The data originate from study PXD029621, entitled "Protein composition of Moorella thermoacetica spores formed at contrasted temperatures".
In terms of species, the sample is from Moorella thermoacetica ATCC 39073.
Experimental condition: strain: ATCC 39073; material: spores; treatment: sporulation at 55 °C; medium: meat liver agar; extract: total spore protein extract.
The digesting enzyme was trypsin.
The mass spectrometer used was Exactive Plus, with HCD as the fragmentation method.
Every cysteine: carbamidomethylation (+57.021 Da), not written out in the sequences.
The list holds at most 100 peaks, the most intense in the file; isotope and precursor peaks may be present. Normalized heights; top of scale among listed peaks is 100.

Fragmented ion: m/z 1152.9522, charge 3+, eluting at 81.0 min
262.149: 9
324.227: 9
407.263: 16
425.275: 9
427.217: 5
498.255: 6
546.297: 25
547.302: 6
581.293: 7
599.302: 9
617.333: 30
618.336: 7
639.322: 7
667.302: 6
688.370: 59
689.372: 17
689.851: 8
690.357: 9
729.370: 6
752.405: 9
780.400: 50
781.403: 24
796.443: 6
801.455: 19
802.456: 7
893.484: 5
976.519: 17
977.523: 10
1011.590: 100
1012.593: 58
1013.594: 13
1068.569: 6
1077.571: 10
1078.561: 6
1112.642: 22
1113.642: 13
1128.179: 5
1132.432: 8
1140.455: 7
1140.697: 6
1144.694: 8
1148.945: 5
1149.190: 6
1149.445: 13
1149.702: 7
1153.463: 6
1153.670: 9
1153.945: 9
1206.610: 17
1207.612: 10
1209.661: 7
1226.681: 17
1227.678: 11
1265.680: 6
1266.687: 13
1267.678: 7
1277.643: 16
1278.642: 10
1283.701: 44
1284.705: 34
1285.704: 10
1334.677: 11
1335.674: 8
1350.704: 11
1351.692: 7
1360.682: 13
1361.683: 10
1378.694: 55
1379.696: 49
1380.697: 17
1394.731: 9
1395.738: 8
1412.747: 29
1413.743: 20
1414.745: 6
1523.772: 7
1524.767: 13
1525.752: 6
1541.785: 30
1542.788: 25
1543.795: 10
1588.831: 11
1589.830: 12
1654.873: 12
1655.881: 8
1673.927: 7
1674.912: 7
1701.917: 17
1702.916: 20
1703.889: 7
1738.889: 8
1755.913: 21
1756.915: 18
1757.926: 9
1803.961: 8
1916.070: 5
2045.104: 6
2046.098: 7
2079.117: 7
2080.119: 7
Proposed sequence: AYREFLPVTEATPLITLEEGNTPLIAAGNLSR
Conf.: very high
Competing matches: none
Modified residues: none; Elemental formula: C155H250N40O49; Precursor mass error: +1.4 ppm; Intensity explained: 86%; Bond coverage: 20 of 31; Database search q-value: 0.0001; From protein: Threonine synthase (Moth_1306, Q2RIX0); Location: 9-40; Taxon: Moorella thermoacetica; Measured neutral mass: 3455.835 Da; Residues the ladder does not order: A1-L6, P7-V8, P13-L14, P23-L24, G28-L30, S31-R32
Ions assigned: 262.149 -> y2+, 324.227 -> internal PLI, 425.275 -> internal TPLI, 427.217 -> internal PVTE, 498.255 -> internal PVTEA, 546.297 -> y5+, 547.302 -> y5+ isotope, 599.302 -> internal PVTEAT, 617.333 -> y6+, 618.336 -> y6+ isotope, 639.322 -> b11++, 688.370 -> y7+, 689.372 -> y7+ isotope, 689.851 -> b12++, 690.357 -> b12++ isotope, 729.370 -> b13-H2O++, 752.405 -> a6+, 780.400 -> b6+, 781.403 -> b6+ isotope, 801.455 -> y8+, 802.456 -> y8+ isotope, 976.519 -> b8+, 977.523 -> b8+ isotope, 1011.590 -> y10+, 1012.593 -> y10+ isotope, 1013.594 -> y10+ 2nd isotope, 1077.571 -> b9+, 1112.642 -> y11+, 1113.642 -> y11+ isotope, 1206.610 -> b10+, 1207.612 -> b10+ isotope, 1209.661 -> y12-NH3+, 1226.681 -> y12+, 1227.678 -> y12+ isotope, 1265.680 -> y13-H2O+, 1266.687 -> y13-NH3+, 1277.643 -> b11+, 1278.642 -> b11+ isotope, 1283.701 -> y13+, 1284.705 -> y13+ isotope, 1285.704 -> y13+ 2nd isotope, 1350.704 -> a12+, 1360.682 -> b12-H2O+, 1361.683 -> b12-H2O+ isotope, 1378.694 -> b12+, 1379.696 -> b12+ isotope, 1380.697 -> b12+ 2nd isotope, 1394.731 -> y14-H2O+, 1395.738 -> y14-H2O+ isotope, 1412.747 -> y14+, 1413.743 -> y14+ isotope, 1414.745 -> y14+ 2nd isotope, 1523.772 -> y15-H2O+, 1524.767 -> y15-NH3+, 1541.785 -> y15+, 1542.788 -> y15+ isotope, 1543.795 -> y15+ 2nd isotope, 1588.831 -> b14+, 1589.830 -> b14+ isotope, 1654.873 -> y16+, 1655.881 -> y16+ isotope, 1673.927 -> a15+, 1701.917 -> b15+, 1702.916 -> b15+ isotope, 1738.889 -> y17-NH3+, 1755.913 -> y17+, 1756.915 -> y17+ isotope, 1757.926 -> y17+ 2nd isotope, 2045.104 -> b18+, 2046.098 -> b18+ isotope, 2079.117 -> y20+, 2080.119 -> y20+ isotope